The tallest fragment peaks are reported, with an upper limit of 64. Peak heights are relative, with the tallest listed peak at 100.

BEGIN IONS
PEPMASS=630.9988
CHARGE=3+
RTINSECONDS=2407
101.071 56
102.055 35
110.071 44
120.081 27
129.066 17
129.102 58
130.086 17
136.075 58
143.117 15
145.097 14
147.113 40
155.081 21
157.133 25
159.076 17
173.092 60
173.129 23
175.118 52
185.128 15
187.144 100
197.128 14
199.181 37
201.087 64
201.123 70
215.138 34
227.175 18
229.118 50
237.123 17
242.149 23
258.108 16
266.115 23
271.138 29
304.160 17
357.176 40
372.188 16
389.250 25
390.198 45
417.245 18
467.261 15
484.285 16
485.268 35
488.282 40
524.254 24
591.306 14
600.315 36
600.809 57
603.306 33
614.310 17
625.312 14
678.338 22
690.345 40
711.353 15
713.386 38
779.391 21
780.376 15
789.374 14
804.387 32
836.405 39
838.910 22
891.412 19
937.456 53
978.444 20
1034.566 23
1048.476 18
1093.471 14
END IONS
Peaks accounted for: {"y1+": 147.113, "y2+": 389.250, "y4+": 591.306, "y5+": 678.338, "y6+": 779.391, "y6++": 390.198, "y7+": 836.405, "y8+": 937.456, "y11++": 625.312, "y13++": 711.353, "b2+": 229.118, "b3+": 357.176, "b7+": 713.386, "y1-H2O+": 129.102, "y1-NH3+": 130.086, "y9-NH3+": 1048.476, "y9-H2O++": 524.254, "a2+": 201.123, "Imm-Q": 101.071, "Imm-E": 102.055}
Possible sequences:
#1 VEQITAALQTGTSSDK[GG]K (confident)
PTMs: a diglycine remnant of ubiquitin on K16
Calculated mass: 1889.9694 Da
Error: +2.7 ppm
Explained intensity: 35%
Cleavages seen: 12 of 16
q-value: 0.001
Measured neutral mass: 1889.975 Da

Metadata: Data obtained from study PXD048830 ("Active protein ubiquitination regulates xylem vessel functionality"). The sample was obtained from Arabidopsis thaliana. Conditions of this sample: material: seedling; treatment: dexamethasone (DEX); dose: 10 uM; time: 6 h; medium: Murashige and Skoog medium; extract: ubiquitin remnant (K-ε-GG) peptide immunoprecipitation. The digesting enzyme was trypsin. Which instrument and fragmentation? Q Exactive Plus and HCD.